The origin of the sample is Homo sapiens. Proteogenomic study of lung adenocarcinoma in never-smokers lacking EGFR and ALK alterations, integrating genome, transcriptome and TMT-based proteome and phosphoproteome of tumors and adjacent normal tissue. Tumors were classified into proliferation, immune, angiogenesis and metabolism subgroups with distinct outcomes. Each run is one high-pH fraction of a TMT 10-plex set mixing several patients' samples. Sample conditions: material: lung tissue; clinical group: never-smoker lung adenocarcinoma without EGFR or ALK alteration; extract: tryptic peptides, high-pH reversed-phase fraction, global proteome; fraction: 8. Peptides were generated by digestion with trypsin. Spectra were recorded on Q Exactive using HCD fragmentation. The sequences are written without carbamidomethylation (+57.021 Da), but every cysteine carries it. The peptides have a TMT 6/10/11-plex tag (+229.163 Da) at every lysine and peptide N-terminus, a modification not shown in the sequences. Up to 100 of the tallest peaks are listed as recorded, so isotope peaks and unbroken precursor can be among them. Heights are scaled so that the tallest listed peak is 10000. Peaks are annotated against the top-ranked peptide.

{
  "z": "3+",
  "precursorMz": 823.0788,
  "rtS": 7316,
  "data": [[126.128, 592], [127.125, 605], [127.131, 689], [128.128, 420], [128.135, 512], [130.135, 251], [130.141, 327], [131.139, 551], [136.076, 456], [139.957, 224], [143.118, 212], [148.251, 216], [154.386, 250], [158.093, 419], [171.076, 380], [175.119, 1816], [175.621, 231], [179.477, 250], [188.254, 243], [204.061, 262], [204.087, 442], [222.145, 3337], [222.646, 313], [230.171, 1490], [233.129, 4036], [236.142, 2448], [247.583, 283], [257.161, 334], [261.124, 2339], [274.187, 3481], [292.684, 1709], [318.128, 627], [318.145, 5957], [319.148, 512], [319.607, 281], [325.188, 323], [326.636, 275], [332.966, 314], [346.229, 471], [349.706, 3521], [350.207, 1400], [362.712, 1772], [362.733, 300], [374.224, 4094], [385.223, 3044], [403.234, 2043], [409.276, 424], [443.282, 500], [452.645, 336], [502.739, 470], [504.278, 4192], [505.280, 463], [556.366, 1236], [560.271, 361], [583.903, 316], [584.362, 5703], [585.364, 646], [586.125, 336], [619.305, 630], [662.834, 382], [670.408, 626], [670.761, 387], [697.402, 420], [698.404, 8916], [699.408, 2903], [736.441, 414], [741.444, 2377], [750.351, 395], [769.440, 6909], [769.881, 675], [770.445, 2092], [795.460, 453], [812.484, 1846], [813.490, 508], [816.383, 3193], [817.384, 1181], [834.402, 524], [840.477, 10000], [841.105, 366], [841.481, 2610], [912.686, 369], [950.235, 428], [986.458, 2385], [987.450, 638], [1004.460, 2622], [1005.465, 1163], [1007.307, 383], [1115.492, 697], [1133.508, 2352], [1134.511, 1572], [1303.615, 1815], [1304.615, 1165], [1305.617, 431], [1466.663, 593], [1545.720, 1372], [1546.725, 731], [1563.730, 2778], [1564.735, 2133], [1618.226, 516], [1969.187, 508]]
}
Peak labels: 126.13 = reporter | 127.13 = reporter | 127.13 = reporter | 128.13 = reporter | 128.14 = reporter | 130.14 = reporter | 130.14 = reporter | 131.14 = reporter | 136.08 = imm(Y) | 158.09 = y1-NH3 | 175.12 = y1 | 230.17 = whole tag | 233.13 = PY-CO internal | 257.16 = y2-NH3 | 261.12 = PY internal | 274.19 = y2 | 318.15 = PYG internal | 319.15 = PYG internal isotope | 325.19 = PLN internal | 346.23 = a2 | 374.22 = b2 | 385.22 = y3-H2O | 403.23 = y3 | 443.28 = a3 | 504.28 = y4 | 505.28 = y4 isotope | 556.37 = a4 | 560.27 = PYGIE internal | 584.36 = b4 | 585.36 = b4 isotope | 619.31 = y5 | 670.41 = a5 | 698.40 = b5 | 699.41 = b5 isotope | 741.44 = a6 | 769.44 = b6 | 770.45 = b6 isotope | 812.48 = a7 | 813.49 = a7 isotope | 816.38 = y7-H2O | 817.38 = y7-H2O isotope | 834.40 = y7 | 840.48 = b7 | 841.48 = b7 isotope | 1004.46 = y9-CH4SO | 1005.47 = y9-CH4SO isotope | 1133.51 = y10-CH4SO | 1134.51 = y10-CH4SO isotope | 1303.62 = y12-CH4SO | 1304.62 = y12-CH4SO isotope | 1305.62 = y12-CH4SO 2nd isotope | 1563.73 = y14-CH4SO | 1564.74 = y14-CH4SO isotope
Peptide call: GSPLNAAPYGIESM[+15.9949]SQDTEVR (85%)
Molecular formula: C101[13C]4H168N27[15N]O38S; Intensity explained: 76%; From protein: Tyrosine-protein phosphatase non-receptor type 1 (PTPN1, P18031); Residues: 351-371; Organism: Homo sapiens; Stretches of unproven order: G1-S2, P3-L4, P8-M14, S15-Q16